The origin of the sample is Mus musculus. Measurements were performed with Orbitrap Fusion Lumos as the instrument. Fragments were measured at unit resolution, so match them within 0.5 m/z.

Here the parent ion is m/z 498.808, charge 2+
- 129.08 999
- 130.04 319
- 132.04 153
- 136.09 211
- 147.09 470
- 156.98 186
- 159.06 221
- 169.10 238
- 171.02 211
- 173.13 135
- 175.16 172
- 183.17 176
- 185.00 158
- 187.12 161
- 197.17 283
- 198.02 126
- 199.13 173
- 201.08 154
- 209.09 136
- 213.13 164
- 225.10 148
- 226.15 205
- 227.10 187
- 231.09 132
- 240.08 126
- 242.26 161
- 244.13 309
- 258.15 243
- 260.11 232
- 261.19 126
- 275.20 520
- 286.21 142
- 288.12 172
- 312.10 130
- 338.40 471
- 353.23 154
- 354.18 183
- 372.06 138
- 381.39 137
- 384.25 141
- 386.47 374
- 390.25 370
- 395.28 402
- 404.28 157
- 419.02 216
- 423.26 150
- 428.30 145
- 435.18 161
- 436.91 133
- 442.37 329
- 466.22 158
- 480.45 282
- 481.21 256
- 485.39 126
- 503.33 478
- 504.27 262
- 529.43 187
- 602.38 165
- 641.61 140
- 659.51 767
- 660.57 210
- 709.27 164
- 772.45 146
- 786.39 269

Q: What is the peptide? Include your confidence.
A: [Ammonia-loss]-QILGVIDKK
ID confidence: 99%

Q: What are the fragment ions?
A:
y1-H2O	129.08
y6	659.51
y2	275.20
y4	503.33
b3	338.40
y1	147.09
b4	395.28
y3	390.25
a2	197.17
y2-NH3	258.15
y6 13C	660.57
y5	602.38
b2	225.10
y7	772.45